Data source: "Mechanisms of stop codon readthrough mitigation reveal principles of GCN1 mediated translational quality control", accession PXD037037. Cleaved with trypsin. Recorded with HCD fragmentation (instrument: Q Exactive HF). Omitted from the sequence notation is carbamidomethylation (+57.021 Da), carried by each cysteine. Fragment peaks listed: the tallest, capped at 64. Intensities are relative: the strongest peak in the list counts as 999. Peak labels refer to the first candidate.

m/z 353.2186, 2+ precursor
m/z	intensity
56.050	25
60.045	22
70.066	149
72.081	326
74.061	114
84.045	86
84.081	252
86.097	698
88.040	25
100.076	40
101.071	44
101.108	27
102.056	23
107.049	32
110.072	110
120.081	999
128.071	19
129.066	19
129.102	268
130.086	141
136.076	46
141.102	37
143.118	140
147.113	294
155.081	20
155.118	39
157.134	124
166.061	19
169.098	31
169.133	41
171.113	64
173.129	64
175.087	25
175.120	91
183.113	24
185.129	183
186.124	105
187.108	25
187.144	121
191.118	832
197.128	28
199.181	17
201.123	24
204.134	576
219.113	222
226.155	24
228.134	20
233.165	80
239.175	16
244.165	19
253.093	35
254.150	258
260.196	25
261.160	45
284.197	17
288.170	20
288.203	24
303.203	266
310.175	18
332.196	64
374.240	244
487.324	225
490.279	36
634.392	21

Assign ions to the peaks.
ion	m/z
y1	147.11
y2	204.13
y3	303.20
y4	374.24
y5	487.32
y5^2	244.17
y6	634.39
b2	219.11
b3	332.20
y1-H2O	129.10
y1-NH3	130.09
y2-H2O	186.12
y2-NH3	187.11
a2	191.12
internal AV-CO	143.12
internal LA-CO	157.13
internal AV	171.11
internal LA	185.13
internal AVG	228.13
internal FL-CO	233.17
internal FL	261.16
internal LAV	284.20
immonium V	72.08
immonium K-NH3	84.08
immonium L/I	86.10
immonium K	101.11
immonium F	120.08

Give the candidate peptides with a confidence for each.
- AFLAVGK 99%

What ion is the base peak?
The identity of the m/z 120.081 peak is immonium F: the immonium ion of phenylalanine.